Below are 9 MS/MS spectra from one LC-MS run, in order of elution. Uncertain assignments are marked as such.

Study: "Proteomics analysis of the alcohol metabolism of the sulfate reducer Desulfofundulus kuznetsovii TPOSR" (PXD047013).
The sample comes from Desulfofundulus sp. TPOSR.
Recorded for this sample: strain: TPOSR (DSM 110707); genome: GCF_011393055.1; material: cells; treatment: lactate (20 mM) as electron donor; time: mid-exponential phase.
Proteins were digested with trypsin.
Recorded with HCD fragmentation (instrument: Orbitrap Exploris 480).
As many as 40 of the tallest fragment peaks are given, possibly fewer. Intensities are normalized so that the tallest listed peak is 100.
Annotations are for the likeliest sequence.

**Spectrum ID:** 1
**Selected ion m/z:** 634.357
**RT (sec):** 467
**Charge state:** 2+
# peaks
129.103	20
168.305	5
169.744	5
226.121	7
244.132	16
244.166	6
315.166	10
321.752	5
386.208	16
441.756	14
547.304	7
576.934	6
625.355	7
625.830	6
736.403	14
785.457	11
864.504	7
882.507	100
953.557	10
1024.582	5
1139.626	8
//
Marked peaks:
- y7+, 1024.582
- y8+, 1139.626
- b2+, 244.132
- b8++, 547.304
- b2-H2O+, 226.121
- p-H2O++, 625.355
- p-NH3++, 625.830
Rank 1: KDFQRVYRR
Estimated confidence: moderate

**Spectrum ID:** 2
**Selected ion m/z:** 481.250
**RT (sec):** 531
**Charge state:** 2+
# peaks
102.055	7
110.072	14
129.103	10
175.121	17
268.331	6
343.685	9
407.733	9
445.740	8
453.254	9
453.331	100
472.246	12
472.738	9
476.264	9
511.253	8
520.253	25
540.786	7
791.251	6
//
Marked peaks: -
Rank 1: no confident match

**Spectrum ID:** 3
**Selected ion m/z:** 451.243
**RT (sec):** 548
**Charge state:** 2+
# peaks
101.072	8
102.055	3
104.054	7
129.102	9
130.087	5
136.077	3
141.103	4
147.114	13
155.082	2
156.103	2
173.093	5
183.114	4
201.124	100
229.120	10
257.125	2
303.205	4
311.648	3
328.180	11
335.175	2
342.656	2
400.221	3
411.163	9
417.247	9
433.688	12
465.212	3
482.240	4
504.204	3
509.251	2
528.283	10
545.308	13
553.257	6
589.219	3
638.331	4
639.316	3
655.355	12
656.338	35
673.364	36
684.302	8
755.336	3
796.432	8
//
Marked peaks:
- y1+, 147.114
- y3+, 303.205
- y4+, 417.247
- y5+, 545.308
- y6+, 673.364
- b2+, 229.120
- y1-H2O+, 129.102
- y1-NH3+, 130.087
- y4-NH3+, 400.221
- y5-NH3+, 528.283
- y6-NH3+, 656.338
- a2+, 201.124
- internal QQ, 257.125
- imm(Q), 101.072
Rank 1: DIQQNGVK
Estimated confidence: strong
Explained intensity: 67%
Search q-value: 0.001

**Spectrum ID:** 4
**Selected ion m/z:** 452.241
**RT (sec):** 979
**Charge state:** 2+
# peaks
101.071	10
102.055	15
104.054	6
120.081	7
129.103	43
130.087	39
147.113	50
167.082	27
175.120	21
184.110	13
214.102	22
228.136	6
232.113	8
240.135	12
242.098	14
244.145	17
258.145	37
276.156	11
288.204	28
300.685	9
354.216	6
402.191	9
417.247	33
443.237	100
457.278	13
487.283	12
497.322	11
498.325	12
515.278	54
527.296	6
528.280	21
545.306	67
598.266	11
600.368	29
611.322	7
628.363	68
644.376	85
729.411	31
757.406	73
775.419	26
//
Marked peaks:
- y1+, 175.120
- y2+, 288.204
- y3+, 417.247
- y4+, 545.306
- y5+, 644.376
- y6+, 775.419
- y4-H2O+, 527.296
- y4-NH3+, 528.280
- y6-H2O+, 757.406
- b2-H2O+, 242.098
- b5-H2O+, 598.266
- a1+, 101.071
- a2+, 232.113
- p-H2O++, 443.237
- internal VQ, 228.136
- imm(E), 102.055
- imm(M), 104.054
Rank 1: QMVQELR
Estimated confidence: very strong
Explained intensity: 50%
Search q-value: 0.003

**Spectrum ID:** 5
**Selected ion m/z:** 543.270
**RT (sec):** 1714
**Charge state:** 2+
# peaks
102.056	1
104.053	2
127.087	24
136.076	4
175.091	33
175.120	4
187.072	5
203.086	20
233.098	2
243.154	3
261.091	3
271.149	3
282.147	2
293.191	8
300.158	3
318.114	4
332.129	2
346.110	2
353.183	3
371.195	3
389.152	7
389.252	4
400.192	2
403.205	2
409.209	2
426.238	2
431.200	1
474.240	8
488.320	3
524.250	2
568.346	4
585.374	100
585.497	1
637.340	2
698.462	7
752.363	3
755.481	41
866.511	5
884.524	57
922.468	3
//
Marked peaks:
- y1+, 175.120
- y4+, 524.250
- y5+, 637.340
- y6+, 752.363
- y8+, 922.468
- b2-H2O+, 203.086
- b4-H2O+, 431.200
- imm(E), 102.056
- imm(Y), 136.076
Rank 1: YGLDLYGER
Estimated confidence: strong
Explained intensity: 10%
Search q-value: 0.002
Probably co-isolated: AMEGLPVTIR (2+, m/z 543.81): b3+ 332.129, b4+ 389.152, y3+ 389.252, y4+ 488.320, y5+ 585.374, y6+ 698.462, y7+ 755.481, y8+ 884.524

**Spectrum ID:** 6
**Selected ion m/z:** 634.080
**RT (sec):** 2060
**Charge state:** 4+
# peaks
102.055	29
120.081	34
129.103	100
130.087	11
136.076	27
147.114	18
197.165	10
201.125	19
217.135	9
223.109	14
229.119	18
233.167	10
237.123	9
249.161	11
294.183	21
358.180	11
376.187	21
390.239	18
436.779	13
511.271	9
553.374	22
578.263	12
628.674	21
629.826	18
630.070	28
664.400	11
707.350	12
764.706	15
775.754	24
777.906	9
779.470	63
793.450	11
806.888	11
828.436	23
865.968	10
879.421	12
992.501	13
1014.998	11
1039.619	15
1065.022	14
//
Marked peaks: -
Rank 1: unidentified

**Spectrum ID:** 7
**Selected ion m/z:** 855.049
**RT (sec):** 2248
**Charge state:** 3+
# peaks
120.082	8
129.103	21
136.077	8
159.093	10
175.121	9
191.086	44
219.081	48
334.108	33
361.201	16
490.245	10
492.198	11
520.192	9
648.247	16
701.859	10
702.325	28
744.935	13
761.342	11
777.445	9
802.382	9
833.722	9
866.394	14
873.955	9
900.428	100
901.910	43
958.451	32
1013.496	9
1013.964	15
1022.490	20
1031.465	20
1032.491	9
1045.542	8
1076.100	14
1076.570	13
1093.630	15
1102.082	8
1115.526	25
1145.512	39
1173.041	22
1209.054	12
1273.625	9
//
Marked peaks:
- y1+, 175.121
- y2+, 361.201
- y3+, 490.245
- y10+, 1273.625
- y14++, 866.394
- y15++, 901.910
- y16++, 958.451
- y17++, 1022.490
- y18++, 1115.526
- y19++, 1173.041
- b2+, 219.081
- b3+, 334.108
- b4+, 520.192
- b5+, 648.247
- b6+, 761.342
- y17-H2O++, 1013.496
- y17-NH3++, 1013.964
- a2+, 191.086
- a4+, 492.198
- p-CH4SO+++, 833.722
- imm(W), 159.093
Rank 1: M(ox)ADWQIAEEAEK(ac)NM(ox)PTPGEWR
Estimated confidence: very strong
Explained intensity: 54%
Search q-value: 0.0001

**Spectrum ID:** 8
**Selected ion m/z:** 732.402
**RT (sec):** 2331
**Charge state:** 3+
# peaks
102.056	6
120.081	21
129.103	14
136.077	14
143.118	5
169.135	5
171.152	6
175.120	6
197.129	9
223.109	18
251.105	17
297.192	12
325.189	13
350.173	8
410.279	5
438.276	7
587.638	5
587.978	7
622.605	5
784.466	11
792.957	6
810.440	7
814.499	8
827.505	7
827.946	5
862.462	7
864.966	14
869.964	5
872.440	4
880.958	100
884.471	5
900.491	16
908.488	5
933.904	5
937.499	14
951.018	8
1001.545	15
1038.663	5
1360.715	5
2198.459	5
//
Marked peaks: -
Rank 1: no reliable match

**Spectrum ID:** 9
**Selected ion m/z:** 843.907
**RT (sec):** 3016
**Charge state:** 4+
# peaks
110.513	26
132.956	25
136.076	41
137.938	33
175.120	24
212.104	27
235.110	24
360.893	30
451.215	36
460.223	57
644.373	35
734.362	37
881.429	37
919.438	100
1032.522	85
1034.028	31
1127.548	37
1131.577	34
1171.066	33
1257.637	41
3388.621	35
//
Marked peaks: -
Rank 1: no reliable match